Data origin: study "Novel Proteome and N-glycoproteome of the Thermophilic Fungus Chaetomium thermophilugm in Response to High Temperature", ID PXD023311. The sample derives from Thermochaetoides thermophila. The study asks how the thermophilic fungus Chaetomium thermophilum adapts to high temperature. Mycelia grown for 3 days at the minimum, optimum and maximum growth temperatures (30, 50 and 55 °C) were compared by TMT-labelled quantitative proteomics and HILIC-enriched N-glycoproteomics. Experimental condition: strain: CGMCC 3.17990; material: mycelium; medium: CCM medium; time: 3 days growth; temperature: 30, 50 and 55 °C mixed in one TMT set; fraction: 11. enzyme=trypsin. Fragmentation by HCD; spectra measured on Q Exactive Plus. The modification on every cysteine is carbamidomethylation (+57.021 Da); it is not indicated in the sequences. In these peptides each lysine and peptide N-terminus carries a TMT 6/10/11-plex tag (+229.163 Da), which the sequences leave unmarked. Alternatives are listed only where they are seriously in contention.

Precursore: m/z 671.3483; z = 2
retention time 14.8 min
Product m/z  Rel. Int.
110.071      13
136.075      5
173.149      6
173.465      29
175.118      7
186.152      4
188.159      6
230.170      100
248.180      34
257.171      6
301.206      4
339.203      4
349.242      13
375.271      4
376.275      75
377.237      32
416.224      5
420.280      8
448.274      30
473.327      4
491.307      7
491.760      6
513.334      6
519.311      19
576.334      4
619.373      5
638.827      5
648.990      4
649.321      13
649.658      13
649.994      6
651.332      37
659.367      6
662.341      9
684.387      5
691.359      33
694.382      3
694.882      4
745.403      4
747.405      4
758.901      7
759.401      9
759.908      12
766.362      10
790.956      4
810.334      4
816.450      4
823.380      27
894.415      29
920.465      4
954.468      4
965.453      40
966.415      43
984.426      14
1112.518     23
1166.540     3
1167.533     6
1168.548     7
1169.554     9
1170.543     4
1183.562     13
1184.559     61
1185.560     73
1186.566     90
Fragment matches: {"230.170": "cleaved tag", "349.242": "a1+", "376.275": "y1+", "377.237": "b1+", "420.280": "a2+", "448.274": "b2+", "519.311": "b3+", "576.334": "b4+", "651.332": "y3+", "662.341": "precursor-H2O++", "691.359": "b5+", "766.362": "y4+", "823.380": "y5+", "894.415": "y6+", "965.453": "y7+", "966.415": "b7+"}
Sequence: FAAGDCDK - almost certain
Modified residues: only the fixed ones; Formula: C52[13C]8H94N12[15N]2O18S; Theoretical neutral mass: 1340.6800 Da; Mass error: +1.5 ppm; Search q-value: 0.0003; Species: Chaetomium thermophilum